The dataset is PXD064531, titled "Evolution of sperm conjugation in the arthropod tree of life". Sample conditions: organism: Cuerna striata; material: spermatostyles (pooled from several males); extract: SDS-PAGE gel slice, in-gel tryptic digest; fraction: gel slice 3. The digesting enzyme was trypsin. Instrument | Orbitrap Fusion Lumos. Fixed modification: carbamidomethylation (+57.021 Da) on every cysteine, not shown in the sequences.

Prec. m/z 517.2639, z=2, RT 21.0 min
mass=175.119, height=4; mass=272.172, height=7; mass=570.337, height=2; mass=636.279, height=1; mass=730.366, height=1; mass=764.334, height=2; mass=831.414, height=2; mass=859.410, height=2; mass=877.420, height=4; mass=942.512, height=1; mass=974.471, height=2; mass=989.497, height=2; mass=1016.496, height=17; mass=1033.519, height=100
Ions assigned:
* 175.119 = y1+
* 636.279 = y5+
* 764.334 = y6+
* 877.420 = y7+
* 570.337 = b5+
* 730.366 = b6+
* 859.410 = b7+
* 831.414 = a7+
* 1033.519 = precursor+
Top candidate: RLQTACER [strong]
Modified residues: only the fixed ones; Theoretical neutral mass: 1032.5135 Da; Bonds covered: 6 of 7; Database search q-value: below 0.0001; From protein: Uncharacterized protein (g.27094, A0A1B6F5Q6); Position in protein: 261-268; Observed mass: 1032.513 Da; Order not fixed by the main ion series: T4-A5